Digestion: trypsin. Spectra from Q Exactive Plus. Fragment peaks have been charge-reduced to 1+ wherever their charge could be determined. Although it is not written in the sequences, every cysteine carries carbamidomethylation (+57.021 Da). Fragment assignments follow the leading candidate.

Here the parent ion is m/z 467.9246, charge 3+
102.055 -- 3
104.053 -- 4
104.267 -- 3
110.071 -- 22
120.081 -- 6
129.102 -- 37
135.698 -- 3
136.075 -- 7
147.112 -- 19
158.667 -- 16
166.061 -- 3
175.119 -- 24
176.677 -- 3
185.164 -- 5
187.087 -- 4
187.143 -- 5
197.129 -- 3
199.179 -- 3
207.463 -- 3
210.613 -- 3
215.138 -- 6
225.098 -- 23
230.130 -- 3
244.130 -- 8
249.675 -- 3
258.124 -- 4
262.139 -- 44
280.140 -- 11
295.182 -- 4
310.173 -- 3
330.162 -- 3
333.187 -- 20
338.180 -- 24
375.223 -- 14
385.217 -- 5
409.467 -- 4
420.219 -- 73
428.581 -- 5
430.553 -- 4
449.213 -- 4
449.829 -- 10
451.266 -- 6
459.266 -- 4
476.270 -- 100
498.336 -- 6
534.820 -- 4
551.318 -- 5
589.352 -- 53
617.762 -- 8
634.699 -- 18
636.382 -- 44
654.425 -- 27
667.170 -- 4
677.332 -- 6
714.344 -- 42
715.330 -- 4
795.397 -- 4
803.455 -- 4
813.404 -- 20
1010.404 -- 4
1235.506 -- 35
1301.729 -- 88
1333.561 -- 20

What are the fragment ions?
147.11 [y_1], 262.14 [y_2], 375.22 [y_3], 476.27 [y_4], 589.35 [y_5], 295.18 [y_5(2+)], 803.46 [y_7], 244.13 [b_2], 714.34 [b_7], 813.40 [b_8], 129.10 [y_1-H2O], 230.13 [y_4-NH3(2+)], 795.40 [b_8-H2O], 330.16 [internal TID]

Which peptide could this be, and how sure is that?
{"DKVQAGDVITIDK": "very high"}

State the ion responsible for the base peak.
What appears at m/z 476.270 is y_4, namely the last 4 residues (TIDK), charge 1+.

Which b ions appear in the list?
b2, b7 and b8.